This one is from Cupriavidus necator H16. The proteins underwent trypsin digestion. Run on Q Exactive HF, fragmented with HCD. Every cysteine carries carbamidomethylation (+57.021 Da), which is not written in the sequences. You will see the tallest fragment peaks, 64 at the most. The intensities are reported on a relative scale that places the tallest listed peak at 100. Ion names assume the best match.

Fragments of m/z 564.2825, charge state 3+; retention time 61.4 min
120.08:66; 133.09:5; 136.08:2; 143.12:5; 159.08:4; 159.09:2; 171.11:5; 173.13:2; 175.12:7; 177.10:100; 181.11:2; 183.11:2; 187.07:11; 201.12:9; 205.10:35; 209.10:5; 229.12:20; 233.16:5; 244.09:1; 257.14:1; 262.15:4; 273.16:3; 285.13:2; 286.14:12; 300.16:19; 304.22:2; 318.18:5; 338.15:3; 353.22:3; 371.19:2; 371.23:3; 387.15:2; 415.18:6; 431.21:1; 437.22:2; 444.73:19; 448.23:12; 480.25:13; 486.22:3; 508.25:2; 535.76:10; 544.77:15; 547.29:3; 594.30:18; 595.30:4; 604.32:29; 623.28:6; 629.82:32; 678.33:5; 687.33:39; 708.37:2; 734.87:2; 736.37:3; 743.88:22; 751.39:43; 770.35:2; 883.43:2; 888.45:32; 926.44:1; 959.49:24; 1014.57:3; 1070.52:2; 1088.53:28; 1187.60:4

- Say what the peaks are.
  175.12 = y1 +R, 262.15 = y2 +S, 448.23 = y3 +W, 547.29 = y4 +V, 604.32 = y5 +G, 751.39 = y6 +F, 888.45 = y7 +H, 444.73 = y7²⁺, 959.49 = y8 +A, 480.25 = y8²⁺, 1088.53 = y9 +E, 544.77 = y9²⁺, 1187.60 = y10 +V, 594.30 = y10²⁺, 629.82 = y11²⁺ +A, 687.33 = y12²⁺ +D, 743.88 = y13²⁺ +L, 205.10 = b2 +GF, 318.18 = b3 +L, 431.21 = y3-NH3, 1070.52 = y9-H2O, 535.76 = y9-H2O²⁺, 678.33 = y12-H2O²⁺, 734.87 = y13-H2O²⁺, 177.10 = a2, 143.12 = internal AV-CO, 159.08 = internal DA-CO, 171.11 = internal AV, 181.11 = internal AH-CO, 187.07 = internal DA, 201.12 = internal LD-CO, 209.10 = internal AH, 229.12 = internal LD, 257.14 = internal HF-CO, 285.13 = internal HF, 286.14 = internal DAV, 300.16 = internal LDA, 338.15 = internal EAH, 371.19 = internal AVEA, 415.18 = internal DAVE, 437.22 = internal VEAH, 120.08 = F immonium, 159.09 = W immonium

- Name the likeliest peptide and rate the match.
  GFLDAVEAHFGVWSR
Confidence: almost certain
Alternatives: n/a

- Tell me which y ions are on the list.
  y1, y2, y3, y4, y5, y6, y7, y8, y9, y10, y11, y12 and y13.

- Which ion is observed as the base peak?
  The ion at m/z 177.10 is a2, corresponding to the first 2 residues (GF), charge 1+, minus CO.